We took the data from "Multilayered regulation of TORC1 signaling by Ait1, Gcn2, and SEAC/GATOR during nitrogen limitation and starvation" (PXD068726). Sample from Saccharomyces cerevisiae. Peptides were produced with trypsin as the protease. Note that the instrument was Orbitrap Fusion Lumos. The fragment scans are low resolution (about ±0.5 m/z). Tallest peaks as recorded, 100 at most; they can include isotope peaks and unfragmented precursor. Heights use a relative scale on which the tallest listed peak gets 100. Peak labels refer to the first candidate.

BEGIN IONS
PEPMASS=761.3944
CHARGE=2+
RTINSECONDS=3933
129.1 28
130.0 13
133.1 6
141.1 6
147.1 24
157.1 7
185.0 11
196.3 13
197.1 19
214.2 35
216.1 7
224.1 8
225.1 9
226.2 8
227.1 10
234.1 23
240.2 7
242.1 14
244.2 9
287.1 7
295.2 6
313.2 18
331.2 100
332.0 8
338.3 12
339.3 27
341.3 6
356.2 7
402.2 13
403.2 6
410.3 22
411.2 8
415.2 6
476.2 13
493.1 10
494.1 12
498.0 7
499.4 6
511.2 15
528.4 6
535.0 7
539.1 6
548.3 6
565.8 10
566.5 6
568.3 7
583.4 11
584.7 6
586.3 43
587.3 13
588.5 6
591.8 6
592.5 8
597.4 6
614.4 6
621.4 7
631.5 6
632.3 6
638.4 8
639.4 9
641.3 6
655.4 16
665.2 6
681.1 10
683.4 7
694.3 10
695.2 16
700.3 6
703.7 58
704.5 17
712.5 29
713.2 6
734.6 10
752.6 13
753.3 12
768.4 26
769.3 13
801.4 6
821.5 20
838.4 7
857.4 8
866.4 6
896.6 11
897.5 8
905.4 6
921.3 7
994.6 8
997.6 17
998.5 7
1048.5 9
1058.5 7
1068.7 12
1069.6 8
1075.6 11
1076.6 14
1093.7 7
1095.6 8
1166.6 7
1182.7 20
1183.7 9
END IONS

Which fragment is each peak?
331.2 -> y3; 586.3 -> y6; 214.2 -> a2; 712.5 -> prec-H3PO4++; 129.1 -> y1-H2O; 768.4 -> y8-H3PO4; 147.1 -> y1; 234.1 -> y2; 410.3 -> b4-NH3; 1182.7 -> y12-H3PO4; 997.6 -> y10-H3PO4; 655.4 -> y7-H3PO4; 511.2 -> b5-NH3; 242.1 -> b2; 402.2 -> y4; 752.6 -> prec-H2O++; 769.3 -> y8-H3PO4 iso1; 587.3 -> y6 iso1; 753.3 -> y7; 896.6 -> y9-H3PO4; 639.4 -> b6-NH3; 225.1 -> b2-NH3; 1183.7 -> y12-H3PO4 iso1; 224.1 -> b2-H2O; 411.2 -> b4-NH3 iso1; 897.5 -> y9-H3PO4 iso1; 1095.6 -> y10; 638.4 -> b6-H2O; 994.6 -> y9; 998.5 -> y10-H3PO4 iso1; 216.1 -> y2-H2O; 838.4 -> b8-H3PO4; 1093.7 -> b11-H3PO4; 1166.6 -> y11; 568.3 -> y6-H2O; 356.2 -> b3; 591.8 -> y12-H3PO4++; 499.4 -> y10-H3PO4++; 548.3 -> y10++; 866.4 -> y8

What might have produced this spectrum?
QLNATKIS[Phospho]PSAPSK
Conf.: 0.98
Not ruled out: none

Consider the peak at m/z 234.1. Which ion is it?
m/z 234.1 is y2: the last 2 residues (SK), charge 1+.

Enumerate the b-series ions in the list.
b2 and b3.

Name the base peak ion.
m/z 331.2 corresponds to y3, i.e. the last 3 residues (PSK), charge 1+.

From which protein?
Nucleoporin NUP60 (NUP60, P39705), residues 345 to 358.